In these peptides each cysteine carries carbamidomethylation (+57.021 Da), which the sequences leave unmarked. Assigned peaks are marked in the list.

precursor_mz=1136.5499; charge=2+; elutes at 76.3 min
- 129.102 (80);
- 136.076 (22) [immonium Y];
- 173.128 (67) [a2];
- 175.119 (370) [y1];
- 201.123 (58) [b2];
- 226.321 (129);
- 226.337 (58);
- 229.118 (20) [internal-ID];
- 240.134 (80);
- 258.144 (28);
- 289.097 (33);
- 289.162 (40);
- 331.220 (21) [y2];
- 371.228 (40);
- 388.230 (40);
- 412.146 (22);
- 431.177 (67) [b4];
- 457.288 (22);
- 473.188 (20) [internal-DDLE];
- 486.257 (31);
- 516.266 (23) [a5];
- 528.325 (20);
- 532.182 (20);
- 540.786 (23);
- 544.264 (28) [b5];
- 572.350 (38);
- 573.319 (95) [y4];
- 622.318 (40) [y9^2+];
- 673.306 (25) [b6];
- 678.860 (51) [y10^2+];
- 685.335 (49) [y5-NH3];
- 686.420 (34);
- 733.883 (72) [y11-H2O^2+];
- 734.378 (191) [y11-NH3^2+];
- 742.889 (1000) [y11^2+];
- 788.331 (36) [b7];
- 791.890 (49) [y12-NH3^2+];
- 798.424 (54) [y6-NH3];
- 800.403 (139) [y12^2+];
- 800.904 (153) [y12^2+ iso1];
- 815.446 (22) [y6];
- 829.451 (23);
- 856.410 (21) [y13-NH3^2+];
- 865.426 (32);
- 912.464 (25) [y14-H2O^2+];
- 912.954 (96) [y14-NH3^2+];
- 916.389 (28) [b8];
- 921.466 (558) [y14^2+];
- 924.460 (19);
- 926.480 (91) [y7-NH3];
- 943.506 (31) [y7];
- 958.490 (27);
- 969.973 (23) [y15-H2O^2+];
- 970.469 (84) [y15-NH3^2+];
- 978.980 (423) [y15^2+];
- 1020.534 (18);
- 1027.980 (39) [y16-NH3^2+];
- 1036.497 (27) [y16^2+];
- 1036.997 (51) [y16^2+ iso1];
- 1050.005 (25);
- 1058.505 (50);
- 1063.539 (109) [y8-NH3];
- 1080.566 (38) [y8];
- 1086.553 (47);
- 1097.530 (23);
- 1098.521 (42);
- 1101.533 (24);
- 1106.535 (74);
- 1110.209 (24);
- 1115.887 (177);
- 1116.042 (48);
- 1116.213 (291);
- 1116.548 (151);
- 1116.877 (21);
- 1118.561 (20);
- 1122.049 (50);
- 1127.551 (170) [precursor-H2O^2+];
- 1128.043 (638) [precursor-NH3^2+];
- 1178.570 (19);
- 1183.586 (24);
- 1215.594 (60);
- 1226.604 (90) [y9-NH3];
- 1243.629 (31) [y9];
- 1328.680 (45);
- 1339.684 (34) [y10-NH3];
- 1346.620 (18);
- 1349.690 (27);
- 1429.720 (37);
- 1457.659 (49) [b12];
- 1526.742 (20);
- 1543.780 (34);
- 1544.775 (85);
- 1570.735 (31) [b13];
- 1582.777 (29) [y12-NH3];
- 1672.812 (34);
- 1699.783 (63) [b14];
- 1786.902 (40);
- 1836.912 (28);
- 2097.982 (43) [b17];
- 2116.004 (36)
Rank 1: SIDDLEDQLYHQLEQNRR (prob. 99%)
Calculated monoisotopic mass: 2271.0880 Da
Share of listed intensity explained: 69%
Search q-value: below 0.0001
Protein's organism: Rattus norvegicus
Precursor neutral mass: 2271.085 Da
Order taken from the database: S1-I2, Q15-N16
Likely interfering peptide: EKIDLENTLEQEQEALVNR, 2+, precursor 1136.08. Ions: 258.144: b2; 289.162: y2; 371.228: b3; 388.230: y3; 486.257: b4; 572.350: y5; 829.451: y7; 958.490: y8; 1086.553: y9; 1215.594: y10; 1328.680: y11; 1429.720: y12; 1543.780: y13; 1672.812: y14

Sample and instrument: Organism(s): Rattus norvegicus. Experimental condition: strain: Brown Norway; material: visual cortex; treatment: orchiectomy. Protein cleavage by trypsin. The data come from Orbitrap Exploris 480.